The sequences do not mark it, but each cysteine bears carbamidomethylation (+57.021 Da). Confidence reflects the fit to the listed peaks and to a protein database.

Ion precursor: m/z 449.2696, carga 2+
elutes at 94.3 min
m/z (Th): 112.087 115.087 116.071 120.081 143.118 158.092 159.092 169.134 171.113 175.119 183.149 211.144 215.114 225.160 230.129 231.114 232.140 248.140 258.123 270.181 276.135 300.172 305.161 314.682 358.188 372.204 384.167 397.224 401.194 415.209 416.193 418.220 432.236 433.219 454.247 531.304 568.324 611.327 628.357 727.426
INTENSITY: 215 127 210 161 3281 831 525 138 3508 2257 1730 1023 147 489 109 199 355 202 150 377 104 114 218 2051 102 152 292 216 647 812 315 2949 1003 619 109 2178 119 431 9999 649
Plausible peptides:
- GLVPLWGR (confidence 99%)
Mods: none
Molecular formula: C43H68N12O9
Theoretical neutral mass: 896.5232 Da
Explained intensity: 86%
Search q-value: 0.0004
Observed mass: 896.525 Da
Interpreted peaks: 175.119: y(1) +R | 232.140: y(2) +G | 418.220: y(3) +W | 531.304: y(4) +L | 628.357: y(5) +P | 314.682: y(5)++ | 727.426: y(6) +V | 171.113: b(2) +GL | 270.181: b(3) +V | 158.092: y(1)-NH3 | 215.114: y(2)-NH3 | 401.194: y(3)-NH3 | 611.327: y(5)-NH3 | 143.118: a(2) | 183.149: int. PL-CO | 211.144: int. PL | 300.172: int. LW | 397.224: int. PLW | 454.247: int. PLWG | 112.087: imm(R-NH3) | 159.092: imm(W)

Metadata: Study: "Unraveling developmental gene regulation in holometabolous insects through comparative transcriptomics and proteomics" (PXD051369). Sample species: Bombyx mori. The sample: material: whole animal; time: egg, freshly laid (white); stage: egg. Proteolytic enzyme: trypsin. Instrument used: Orbitrap Exploris 480. Fragmentation used: HCD.